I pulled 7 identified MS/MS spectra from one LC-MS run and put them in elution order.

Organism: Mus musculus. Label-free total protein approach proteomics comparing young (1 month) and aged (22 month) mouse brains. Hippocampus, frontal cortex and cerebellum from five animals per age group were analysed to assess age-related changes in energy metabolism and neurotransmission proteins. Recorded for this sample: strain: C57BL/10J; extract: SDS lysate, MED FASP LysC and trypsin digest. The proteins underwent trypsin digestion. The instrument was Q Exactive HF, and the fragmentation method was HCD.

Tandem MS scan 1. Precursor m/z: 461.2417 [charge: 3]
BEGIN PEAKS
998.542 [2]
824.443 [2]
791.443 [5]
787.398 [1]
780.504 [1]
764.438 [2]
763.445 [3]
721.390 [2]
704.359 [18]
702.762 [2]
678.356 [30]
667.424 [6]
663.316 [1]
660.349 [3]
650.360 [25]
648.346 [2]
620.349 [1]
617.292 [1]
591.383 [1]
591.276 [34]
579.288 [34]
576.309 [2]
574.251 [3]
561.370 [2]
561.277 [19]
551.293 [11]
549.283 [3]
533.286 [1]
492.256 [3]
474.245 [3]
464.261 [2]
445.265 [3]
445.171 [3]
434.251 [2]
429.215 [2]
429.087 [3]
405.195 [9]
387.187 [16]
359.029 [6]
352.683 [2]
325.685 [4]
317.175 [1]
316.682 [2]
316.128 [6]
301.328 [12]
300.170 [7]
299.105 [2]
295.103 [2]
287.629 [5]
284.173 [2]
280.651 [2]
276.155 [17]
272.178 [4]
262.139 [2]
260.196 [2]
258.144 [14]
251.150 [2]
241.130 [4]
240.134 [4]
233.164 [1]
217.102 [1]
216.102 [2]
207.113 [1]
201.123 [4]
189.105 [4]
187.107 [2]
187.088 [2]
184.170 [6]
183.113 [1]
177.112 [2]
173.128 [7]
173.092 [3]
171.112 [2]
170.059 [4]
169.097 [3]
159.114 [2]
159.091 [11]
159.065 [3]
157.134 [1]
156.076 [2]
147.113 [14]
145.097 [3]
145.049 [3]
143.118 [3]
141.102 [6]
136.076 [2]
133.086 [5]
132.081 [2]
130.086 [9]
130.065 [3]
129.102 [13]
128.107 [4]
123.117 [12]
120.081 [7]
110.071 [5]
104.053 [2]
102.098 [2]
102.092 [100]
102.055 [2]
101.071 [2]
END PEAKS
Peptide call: TRFSSVLWEEK
Chance of being right: 0.99
Other possibilities: n/a
Explained peaks: 102.06 -> imm(E), 120.08 -> imm(F), 129.10 -> y1-H2O, 130.09 -> y1-NH3, 147.11 -> y1, 159.09 -> imm(W), 159.11 -> internal SV-CO, 169.10 -> internal SV-H2O, 187.11 -> internal SV, 241.13 -> b2-NH3, 258.14 -> y2-H2O, 276.16 -> y2, 287.63 -> y4-NH3^2, 300.17 -> internal LW, 316.13 -> internal WE, 352.68 -> y5^2, 387.19 -> y3-H2O, 405.20 -> y3, 429.22 -> internal LWE, 445.17 -> internal WEE, 464.26 -> a4, 474.25 -> b4-H2O, 492.26 -> b4, 551.29 -> a5, 561.28 -> b5-H2O, 574.25 -> y4-NH3, 579.29 -> b5, 591.28 -> y4, 650.36 -> a6, 660.35 -> b6-H2O, 678.36 -> b6, 704.36 -> y5, 763.45 -> a7, 791.44 -> b7

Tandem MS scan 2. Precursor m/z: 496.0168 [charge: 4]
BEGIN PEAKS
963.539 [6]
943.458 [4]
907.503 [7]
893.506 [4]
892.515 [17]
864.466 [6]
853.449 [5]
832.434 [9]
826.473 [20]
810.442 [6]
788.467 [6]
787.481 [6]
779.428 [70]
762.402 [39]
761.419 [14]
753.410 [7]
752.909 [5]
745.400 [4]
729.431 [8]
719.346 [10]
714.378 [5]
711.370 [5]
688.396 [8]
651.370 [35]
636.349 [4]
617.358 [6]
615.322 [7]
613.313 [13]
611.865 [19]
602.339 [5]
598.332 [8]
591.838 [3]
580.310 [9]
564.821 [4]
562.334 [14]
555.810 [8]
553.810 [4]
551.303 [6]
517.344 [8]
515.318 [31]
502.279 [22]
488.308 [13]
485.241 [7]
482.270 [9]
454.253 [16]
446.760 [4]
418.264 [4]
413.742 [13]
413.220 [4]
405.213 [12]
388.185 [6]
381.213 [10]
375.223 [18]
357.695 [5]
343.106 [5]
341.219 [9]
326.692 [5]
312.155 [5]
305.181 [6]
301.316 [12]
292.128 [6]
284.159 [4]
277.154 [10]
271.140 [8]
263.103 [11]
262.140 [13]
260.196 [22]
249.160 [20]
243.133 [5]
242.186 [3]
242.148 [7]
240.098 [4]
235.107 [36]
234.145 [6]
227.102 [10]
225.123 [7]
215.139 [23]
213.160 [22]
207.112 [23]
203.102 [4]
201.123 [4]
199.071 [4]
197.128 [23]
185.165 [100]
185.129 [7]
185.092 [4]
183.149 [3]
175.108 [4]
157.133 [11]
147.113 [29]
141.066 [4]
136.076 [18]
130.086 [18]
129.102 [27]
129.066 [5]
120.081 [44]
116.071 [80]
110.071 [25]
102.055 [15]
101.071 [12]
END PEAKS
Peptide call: ELSFGARAELPGTHPLASK
Chance of being right: 0.99
Other possibilities: n/a
Explained peaks: 102.06 -> a1, 110.07 -> imm(H), 120.08 -> imm(F), 129.10 -> y1-H2O, 130.09 -> y1-NH3, 147.11 -> y1, 201.12 -> y4-NH3^2, 215.14 -> a2, 225.12 -> b2-H2O, 234.15 -> y2, 243.13 -> b2, 249.16 -> y5-H2O^2, 292.13 -> internal SFG, 305.18 -> y3, 312.16 -> b3-H2O, 326.69 -> y6^2, 405.21 -> internal LSFG, 418.26 -> y4, 454.25 -> y9^2, 502.28 -> y15^3, 515.32 -> y5, 551.30 -> y16^3, 580.31 -> y17^3, 752.91 -> y15^2, 753.41 -> y15^2 M+1, 810.44 -> y8, 832.43 -> b8, 907.50 -> y9, 943.46 -> b9-H2O
Likely also present: VIQYLLDK, 2+, precursor 496.29. Ions: 213.16 -> b2, 262.14 -> y2, 341.22 -> b3, 375.22 -> y3, 488.31 -> y4, 651.37 -> y5, 779.43 -> y6, 892.52 -> y7

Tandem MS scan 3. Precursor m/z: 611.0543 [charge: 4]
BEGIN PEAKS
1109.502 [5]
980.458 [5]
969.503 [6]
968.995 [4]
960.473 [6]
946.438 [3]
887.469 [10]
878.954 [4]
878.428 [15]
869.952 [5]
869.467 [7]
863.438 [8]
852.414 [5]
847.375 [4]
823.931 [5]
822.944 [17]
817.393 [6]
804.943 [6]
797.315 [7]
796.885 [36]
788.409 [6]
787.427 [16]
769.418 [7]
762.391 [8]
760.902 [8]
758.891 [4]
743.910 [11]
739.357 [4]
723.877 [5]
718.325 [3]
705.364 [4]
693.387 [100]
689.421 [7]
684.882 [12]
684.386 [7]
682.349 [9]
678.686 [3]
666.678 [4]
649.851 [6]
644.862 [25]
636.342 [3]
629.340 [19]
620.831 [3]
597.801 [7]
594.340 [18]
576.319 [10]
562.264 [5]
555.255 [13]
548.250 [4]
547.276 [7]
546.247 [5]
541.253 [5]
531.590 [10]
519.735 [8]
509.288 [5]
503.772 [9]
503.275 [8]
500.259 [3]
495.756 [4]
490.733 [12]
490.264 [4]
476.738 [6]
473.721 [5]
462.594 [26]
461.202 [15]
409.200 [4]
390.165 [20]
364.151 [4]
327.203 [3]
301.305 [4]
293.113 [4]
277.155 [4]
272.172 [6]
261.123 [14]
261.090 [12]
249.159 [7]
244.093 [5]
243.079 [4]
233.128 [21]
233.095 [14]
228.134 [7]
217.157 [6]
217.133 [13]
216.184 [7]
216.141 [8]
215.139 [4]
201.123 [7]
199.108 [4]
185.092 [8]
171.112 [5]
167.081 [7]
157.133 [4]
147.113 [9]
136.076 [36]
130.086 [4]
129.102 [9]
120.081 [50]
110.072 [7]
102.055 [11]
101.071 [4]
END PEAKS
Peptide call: EMFPYEASTPTGISASCRRPIK
Chance of being right: 0.99
Other possibilities: n/a
Explained peaks: 102.06 -> a1, 120.08 -> imm(F), 129.10 -> y1-H2O, 130.09 -> y1-NH3, 136.08 -> imm(Y), 147.11 -> y1, 171.11 -> internal GI, 199.11 -> internal TP, 201.12 -> internal IS, 233.10 -> a2, 233.13 -> internal PY-CO, 243.08 -> b2-H2O, 261.09 -> b2, 261.12 -> internal PY, 293.11 -> internal YE, 364.15 -> internal YEA, 390.17 -> internal PYE, 461.20 -> internal PYEA, 462.59 -> y13^3, 509.29 -> y9^2, 594.34 -> y11^2, 636.34 -> y12-NH3^2, 644.86 -> y12^2, 678.69 -> y19^3, 684.39 -> y13-H2O^2, 684.88 -> y13-NH3^2, 693.39 -> y13^2, 743.91 -> y14^2, 787.43 -> y15^2, 797.32 -> b6, 822.94 -> y16^2, 878.95 -> y17-NH3^2, 887.47 -> y17^2, 969.00 -> y18^2, 969.50 -> y18^2 M+1
Likely also present: INVYYNEATGGNYVPR, 3+, precursor 610.63. Ions: 228.13 -> b2, 272.17 -> y2, 327.20 -> b3, 490.26 -> b4, 705.36 -> y6, 762.39 -> y7, 863.44 -> y8

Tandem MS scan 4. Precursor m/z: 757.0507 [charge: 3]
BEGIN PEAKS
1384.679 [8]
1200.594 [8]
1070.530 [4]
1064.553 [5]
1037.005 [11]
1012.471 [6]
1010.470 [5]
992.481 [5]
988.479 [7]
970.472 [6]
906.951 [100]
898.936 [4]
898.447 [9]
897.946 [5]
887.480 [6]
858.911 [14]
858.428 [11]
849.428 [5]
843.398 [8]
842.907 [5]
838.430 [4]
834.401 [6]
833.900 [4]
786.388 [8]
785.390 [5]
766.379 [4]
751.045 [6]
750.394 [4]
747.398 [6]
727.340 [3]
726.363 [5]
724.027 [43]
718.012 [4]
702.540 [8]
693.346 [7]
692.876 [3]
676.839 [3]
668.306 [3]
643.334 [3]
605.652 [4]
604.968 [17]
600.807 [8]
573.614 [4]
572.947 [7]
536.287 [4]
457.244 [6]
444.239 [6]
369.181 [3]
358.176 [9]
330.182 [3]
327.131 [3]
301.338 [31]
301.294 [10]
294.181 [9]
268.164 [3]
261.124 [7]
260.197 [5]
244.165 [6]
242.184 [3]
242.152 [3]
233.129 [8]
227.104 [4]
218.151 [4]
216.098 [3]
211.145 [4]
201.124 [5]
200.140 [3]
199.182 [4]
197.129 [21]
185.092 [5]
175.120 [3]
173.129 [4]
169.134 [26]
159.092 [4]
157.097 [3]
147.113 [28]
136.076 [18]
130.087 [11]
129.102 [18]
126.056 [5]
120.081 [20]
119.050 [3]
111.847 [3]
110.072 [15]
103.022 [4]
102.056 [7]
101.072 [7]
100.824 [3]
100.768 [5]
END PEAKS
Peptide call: VPPYPPSFPSPSEPMRNLEK
Chance of being right: 0.90
Other possibilities: n/a
Explained peaks: 102.06 -> imm(E), 120.08 -> imm(F), 129.10 -> y1-H2O, 130.09 -> y1-NH3, 136.08 -> imm(Y), 147.11 -> y1, 157.10 -> internal PS-CO, 169.13 -> a2, 185.09 -> internal PS, 197.13 -> b2, 227.10 -> internal EP, 233.13 -> internal PY-CO, 261.12 -> internal PY, 294.18 -> b3, 358.18 -> internal PPY, 444.24 -> y7^2, 457.24 -> b4, 536.29 -> b5-H2O, 600.81 -> y10^2, 724.03 -> y19^3, 751.05 -> parent-H2O^3, 766.38 -> y13^2, 849.43 -> y15-H2O^2, 858.43 -> y15^2, 887.48 -> y7, 897.95 -> y16-H2O^2, 898.45 -> y16-NH3^2, 906.95 -> y16^2, 988.48 -> y17^2, 1037.01 -> y18^2, 1200.59 -> y10, 1384.68 -> y12

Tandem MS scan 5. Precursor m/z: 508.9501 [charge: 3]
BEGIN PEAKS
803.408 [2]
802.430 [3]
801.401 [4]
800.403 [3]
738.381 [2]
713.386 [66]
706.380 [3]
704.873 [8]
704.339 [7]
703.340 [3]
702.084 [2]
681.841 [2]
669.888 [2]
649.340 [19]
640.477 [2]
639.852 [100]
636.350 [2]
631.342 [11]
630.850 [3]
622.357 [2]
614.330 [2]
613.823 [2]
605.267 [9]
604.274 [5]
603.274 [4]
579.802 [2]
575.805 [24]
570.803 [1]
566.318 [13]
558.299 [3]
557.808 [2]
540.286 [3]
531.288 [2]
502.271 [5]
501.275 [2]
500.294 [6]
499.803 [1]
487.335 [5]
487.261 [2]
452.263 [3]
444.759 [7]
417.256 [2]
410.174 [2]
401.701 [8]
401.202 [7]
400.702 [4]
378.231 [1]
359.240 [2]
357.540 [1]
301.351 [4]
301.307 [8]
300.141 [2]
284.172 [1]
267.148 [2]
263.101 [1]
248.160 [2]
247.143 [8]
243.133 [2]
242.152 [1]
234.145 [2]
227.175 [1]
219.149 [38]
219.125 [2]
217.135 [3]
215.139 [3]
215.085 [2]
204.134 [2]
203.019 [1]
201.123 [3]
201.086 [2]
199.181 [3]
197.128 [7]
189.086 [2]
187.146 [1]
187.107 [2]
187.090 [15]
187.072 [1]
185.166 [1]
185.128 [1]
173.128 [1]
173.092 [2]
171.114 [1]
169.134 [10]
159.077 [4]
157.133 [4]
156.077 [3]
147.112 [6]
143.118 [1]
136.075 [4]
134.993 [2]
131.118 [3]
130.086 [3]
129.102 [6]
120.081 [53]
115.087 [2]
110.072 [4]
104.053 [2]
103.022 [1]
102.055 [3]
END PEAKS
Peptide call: VFFDLMREIRAK
Chance of being right: 0.99
Other possibilities: n/a
Explained peaks: 102.06 -> imm(E), 104.05 -> imm(M), 120.08 -> imm(F), 129.10 -> y1-H2O, 130.09 -> y1-NH3, 147.11 -> y1, 201.12 -> y2-NH3, 215.14 -> internal EI-CO, 219.15 -> a2, 243.13 -> internal EI, 247.14 -> b2, 263.10 -> internal FD, 378.23 -> y6-NH3^2, 452.26 -> y7^2, 487.34 -> y4, 499.80 -> y8-H2O^2, 500.29 -> y8-NH3^2, 557.81 -> y9-NH3^2, 566.32 -> y9^2, 630.85 -> y10-H2O^2, 631.34 -> y10-NH3^2, 639.85 -> y10^2, 704.87 -> y11-NH3^2, 713.39 -> y11^2

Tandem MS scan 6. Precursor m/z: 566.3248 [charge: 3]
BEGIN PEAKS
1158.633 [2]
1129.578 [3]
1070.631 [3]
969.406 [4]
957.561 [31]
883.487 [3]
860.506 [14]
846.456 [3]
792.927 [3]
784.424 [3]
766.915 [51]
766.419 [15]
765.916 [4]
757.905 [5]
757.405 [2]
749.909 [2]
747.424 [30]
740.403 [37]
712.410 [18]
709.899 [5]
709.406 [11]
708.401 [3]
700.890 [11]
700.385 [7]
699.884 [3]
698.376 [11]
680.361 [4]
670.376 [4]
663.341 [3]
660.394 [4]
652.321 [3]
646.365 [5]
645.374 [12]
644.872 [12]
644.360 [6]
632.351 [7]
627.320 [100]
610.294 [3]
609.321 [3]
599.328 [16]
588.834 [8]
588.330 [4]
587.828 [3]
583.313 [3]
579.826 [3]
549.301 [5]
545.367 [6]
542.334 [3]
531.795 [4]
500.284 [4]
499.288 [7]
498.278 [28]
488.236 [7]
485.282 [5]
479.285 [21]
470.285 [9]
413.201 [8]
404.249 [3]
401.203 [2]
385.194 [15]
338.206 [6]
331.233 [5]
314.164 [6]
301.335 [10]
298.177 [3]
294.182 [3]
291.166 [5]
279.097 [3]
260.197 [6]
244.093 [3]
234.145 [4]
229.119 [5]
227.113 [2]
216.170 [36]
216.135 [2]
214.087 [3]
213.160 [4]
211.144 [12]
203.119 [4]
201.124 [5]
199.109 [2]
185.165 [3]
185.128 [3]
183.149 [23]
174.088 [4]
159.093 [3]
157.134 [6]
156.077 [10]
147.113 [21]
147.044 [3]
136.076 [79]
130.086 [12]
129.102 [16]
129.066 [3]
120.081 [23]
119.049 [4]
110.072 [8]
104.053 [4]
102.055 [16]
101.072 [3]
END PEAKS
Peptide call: RGGNLELPLSDTLAIK
Chance of being right: 0.99
Other possibilities: n/a
Explained peaks: 102.06 -> imm(E), 129.10 -> y1-H2O, 130.09 -> y1-NH3, 147.11 -> y1, 157.13 -> internal LA-CO, 183.15 -> internal LP-CO, 185.13 -> internal LA, 201.12 -> internal LS, 211.14 -> internal LP, 260.20 -> y2, 298.18 -> internal PLS, 314.16 -> b6^2, 331.23 -> y3, 385.19 -> b4, 401.20 -> internal DTLA, 413.20 -> internal PLSD, 470.29 -> a5, 479.29 -> y9^2, 498.28 -> b5, 545.37 -> y5, 599.33 -> a6, 610.29 -> b6-NH3, 627.32 -> b6, 660.39 -> y6, 712.41 -> a7, 740.40 -> b7, 747.42 -> y7, 860.51 -> y8, 957.56 -> y9

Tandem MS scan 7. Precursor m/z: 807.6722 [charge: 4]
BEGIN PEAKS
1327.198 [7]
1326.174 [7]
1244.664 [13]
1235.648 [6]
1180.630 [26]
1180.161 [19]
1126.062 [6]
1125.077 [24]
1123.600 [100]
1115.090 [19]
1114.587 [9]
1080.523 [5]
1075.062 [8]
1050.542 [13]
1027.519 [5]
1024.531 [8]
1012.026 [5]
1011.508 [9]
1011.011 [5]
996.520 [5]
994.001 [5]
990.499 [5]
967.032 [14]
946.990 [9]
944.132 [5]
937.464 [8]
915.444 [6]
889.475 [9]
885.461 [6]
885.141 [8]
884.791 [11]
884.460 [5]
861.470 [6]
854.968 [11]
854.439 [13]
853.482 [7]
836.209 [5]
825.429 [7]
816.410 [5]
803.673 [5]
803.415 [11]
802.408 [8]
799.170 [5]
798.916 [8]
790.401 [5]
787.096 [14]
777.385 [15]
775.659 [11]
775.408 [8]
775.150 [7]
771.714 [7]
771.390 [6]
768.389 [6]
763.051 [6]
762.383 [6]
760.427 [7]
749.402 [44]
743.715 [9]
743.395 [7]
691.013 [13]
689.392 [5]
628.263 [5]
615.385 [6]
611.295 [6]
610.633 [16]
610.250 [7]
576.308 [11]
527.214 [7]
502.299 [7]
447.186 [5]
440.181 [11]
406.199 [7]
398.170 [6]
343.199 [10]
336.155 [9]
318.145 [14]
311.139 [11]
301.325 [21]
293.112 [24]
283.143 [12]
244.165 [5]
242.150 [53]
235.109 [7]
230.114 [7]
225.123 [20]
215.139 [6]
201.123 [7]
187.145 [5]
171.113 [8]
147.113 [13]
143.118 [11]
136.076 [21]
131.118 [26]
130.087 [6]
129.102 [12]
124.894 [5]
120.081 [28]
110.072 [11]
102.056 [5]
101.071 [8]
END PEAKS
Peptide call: IQTSFYELPTDSHASLRDSLLTHIQNLK
Chance of being right: 0.90
Other possibilities: n/a
Explained peaks: 101.07 -> imm(Q), 102.06 -> imm(E), 110.07 -> imm(H), 120.08 -> imm(F), 129.10 -> y1-H2O, 130.09 -> y1-NH3, 136.08 -> imm(Y), 147.11 -> y1, 187.15 -> internal LT-CO, 201.12 -> internal SL, 215.14 -> internal LT, 225.12 -> b2-NH3, 230.11 -> internal QT, 235.11 -> internal SF, 242.15 -> b2, 283.14 -> internal FY-CO, 293.11 -> internal YE, 311.14 -> internal FY, 318.15 -> internal TSF-H2O, 336.16 -> internal TSF, 343.20 -> b3, 398.17 -> internal SFY, 406.20 -> internal YEL, 440.18 -> internal FYE, 502.30 -> y4, 527.21 -> internal SFYE, 615.39 -> y5, 749.40 -> y20^3, 787.10 -> y21^3, 803.42 -> parent-NH3^4, 803.67 -> parent-NH3^4 M+1, 853.48 -> y7, 884.46 -> y23^3, 884.79 -> y23^3 M+1, 967.03 -> y17^2, 1024.53 -> y18^2, 1075.06 -> y19^2, 1114.59 -> y20-H2O^2, 1115.09 -> y20-NH3^2, 1123.60 -> y20^2, 1180.16 -> y21^2, 1235.65 -> y22-H2O^2, 1244.66 -> y22^2, 1326.17 -> y23^2